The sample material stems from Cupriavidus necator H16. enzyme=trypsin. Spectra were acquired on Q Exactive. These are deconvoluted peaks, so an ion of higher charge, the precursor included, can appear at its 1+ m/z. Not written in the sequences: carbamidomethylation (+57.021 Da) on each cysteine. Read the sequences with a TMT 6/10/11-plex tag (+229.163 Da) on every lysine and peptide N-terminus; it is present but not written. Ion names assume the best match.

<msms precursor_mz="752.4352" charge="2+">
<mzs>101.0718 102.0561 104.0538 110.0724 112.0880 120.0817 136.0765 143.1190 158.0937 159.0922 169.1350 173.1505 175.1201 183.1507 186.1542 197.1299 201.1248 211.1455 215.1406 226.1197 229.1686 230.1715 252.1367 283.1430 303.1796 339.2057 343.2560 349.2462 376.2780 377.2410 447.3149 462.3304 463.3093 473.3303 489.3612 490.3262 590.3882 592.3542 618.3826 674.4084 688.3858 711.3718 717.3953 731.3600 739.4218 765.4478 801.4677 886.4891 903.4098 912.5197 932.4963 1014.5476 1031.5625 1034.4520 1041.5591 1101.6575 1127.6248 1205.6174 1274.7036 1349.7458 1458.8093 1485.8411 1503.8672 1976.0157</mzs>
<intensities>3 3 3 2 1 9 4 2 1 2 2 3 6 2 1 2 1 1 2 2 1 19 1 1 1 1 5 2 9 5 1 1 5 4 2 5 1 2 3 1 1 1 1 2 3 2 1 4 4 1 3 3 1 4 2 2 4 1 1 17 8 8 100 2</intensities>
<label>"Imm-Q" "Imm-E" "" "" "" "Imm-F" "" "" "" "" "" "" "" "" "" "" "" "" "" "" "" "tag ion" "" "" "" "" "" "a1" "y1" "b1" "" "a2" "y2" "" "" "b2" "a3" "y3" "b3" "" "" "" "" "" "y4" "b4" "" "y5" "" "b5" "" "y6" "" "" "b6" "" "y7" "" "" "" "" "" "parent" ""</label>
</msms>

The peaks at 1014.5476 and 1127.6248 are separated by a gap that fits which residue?
The match is leucine or isoleucine (L/I): gap 113.0772, residue mass 113.0841.

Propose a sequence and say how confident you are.
#1 FLQFFESK 99%

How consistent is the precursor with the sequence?
+1.3 ppm, based on a calculated m/z of 752.4342.

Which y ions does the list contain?
y1, y2, y3, y4, y5, y6 and y7.

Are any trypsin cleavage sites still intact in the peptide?
Zero missed sites.